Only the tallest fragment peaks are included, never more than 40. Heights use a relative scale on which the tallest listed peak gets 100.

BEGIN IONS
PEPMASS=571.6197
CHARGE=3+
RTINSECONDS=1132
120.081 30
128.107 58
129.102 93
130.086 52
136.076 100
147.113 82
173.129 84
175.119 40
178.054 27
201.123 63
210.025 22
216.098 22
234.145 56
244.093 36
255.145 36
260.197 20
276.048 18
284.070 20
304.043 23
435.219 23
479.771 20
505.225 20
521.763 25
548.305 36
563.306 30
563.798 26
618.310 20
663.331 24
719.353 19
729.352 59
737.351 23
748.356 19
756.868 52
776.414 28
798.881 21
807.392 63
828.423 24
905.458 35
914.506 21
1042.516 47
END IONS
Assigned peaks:
y1	147.113
y2	234.145
y4	435.219
y5	548.305
y6	663.331
y7	776.414
y8	905.458
y9	1042.516
y9++	521.763
y13++	756.868
y14++	807.392
b2	201.123
y1-H2O	129.102
y1-NH3	130.086
y13-NH3++	748.356
y14-NH3++	798.881
a2	173.129
int. TN	216.098
int. NE	244.093
Matches:
1. VTNENLHELDLSNSK (confidence 99%)
Molecular formula: C71H117N21O28
Calculated monoisotopic mass: 1711.8377 Da
Precursor mass error: -0.2 ppm
Explained intensity: 57%
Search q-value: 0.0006
Observed mass: 1711.837 Da
Termini: one end was not made by the enzyme

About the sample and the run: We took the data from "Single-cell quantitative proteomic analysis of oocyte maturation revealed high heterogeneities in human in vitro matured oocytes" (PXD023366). The sample was taken from Homo sapiens. Sample conditions: material: oocyte (single cell); time: germinal vesicle stage; treatment: none (immature). Protease for the digest: trypsin. Fragmentation by HCD; spectra measured on Q Exactive HF.